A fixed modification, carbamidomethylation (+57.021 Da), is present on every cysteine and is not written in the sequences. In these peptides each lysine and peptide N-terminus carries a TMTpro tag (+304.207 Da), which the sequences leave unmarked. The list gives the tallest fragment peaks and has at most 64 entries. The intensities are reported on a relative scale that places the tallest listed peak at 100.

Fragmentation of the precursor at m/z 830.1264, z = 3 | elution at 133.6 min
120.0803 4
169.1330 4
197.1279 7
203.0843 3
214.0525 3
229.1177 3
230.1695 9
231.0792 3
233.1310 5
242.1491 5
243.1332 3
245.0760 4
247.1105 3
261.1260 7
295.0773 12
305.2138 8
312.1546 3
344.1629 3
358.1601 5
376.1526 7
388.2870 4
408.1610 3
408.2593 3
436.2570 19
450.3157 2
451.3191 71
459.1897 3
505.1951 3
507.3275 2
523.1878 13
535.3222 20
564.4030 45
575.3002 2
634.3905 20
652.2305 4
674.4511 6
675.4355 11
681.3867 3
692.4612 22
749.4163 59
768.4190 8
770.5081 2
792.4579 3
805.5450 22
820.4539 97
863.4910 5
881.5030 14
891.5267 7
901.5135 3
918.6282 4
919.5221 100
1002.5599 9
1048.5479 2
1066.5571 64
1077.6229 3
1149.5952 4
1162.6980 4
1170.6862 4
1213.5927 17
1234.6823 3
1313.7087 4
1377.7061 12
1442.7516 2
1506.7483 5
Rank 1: MVVDAVM(ox)M(ox)LDELLQLK
Est. probability: 0.99
Alternative assignments: none found
Mods: oxidation on M7 and oxidation on M8
Molecular formula: C97[13C]14H192N20[15N]4O32S3
Theoretical neutral mass: 2487.3648 Da
Explained intensity: 88%
Cleavages seen: 14 of 15
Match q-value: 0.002
Precursor neutral mass: 2487.357 Da
Order not shown by the fragments: D10-E11
Matched peaks:
  229.1177 int LD
  233.1310 int M(ox)L-CO
  242.1491 int LQ
  243.1332 int EL
  245.0760 int DE
  247.1105 int VM(ox)
  261.1260 int M(ox)L
  295.0773 int M(ox)M(ox)
  305.2138 whole tag
  358.1601 int LDE
  376.1526 int M(ox)LD
  408.1610 int M(ox)M(ox)L
  408.2593 a(1)
  436.2570 b(1)
  451.3191 y(1)
  505.1951 int M(ox)LDE
  507.3275 a(2)
  523.1878 int M(ox)M(ox)LD
  535.3222 b(2)
  564.4030 y(2)
  634.3905 b(3)
  674.4511 y(3)-H2O
  675.4355 y(3)-NH3
  692.4612 y(3)
  749.4163 b(4)
  792.4579 a(5)
  805.5450 y(4)
  820.4539 b(5)
  891.5267 a(6)
  901.5135 b(6)-H2O
  918.6282 y(5)
  919.5221 b(6)
  1002.5599 b(7)-CH4SO
  1048.5479 b(7)-H2O
  1066.5571 b(7)
  1149.5952 b(8)-CH4SO
  1162.6980 y(7)
  1213.5927 b(8)
  1377.7061 b(10)-CH4SO
  1506.7483 b(11)-CH4SO
Apparently also in the isolation window: TGAFSIPVIQIVYETLK/3 at m/z 829.83, with b(4) 681.3867, b(5) 768.4190, b(6) 881.5030, b(8) 1077.6229

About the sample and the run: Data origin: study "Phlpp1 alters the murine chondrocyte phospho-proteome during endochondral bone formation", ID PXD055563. Species: Mus musculus. Conditions of this sample: material: chondrocytes; extract: total protein (unenriched); fraction: 03. Enzyme used for proteolysis: trypsin. Acquisition instrument: Orbitrap Fusion Lumos.